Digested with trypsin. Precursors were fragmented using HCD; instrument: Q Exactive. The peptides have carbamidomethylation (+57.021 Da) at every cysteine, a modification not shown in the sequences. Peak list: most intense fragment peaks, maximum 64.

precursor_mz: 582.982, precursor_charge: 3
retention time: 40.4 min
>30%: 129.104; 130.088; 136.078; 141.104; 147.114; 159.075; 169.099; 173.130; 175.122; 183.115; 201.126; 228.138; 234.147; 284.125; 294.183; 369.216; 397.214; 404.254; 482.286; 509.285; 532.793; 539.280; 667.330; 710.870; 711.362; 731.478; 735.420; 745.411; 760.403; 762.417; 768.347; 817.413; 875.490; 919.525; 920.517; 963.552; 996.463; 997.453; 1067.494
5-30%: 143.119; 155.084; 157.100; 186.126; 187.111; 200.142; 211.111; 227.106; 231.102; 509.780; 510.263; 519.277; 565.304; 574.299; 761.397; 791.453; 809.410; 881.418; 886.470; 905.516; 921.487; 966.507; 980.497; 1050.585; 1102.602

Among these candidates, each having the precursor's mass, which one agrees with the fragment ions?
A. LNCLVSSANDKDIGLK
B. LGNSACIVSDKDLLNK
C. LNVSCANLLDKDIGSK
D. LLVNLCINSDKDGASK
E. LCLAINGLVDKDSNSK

C - LNVSCANLLDKDIGSK.

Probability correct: 99%
Fragment assignments: y1-H2O at 129.104; y1-NH3 at 130.088; y1 at 147.114; a2 at 200.142; b2-NH3 at 211.111; b2 at 228.138; y2 at 234.147; b4-NH3 at 397.214; y4 at 404.254; y5 at 519.277; y12^2 at 667.330; y13^2 at 710.870; y14^2 at 760.403; y7 at 762.417; y15^2 at 817.413; y8 at 875.490; y10 at 1102.602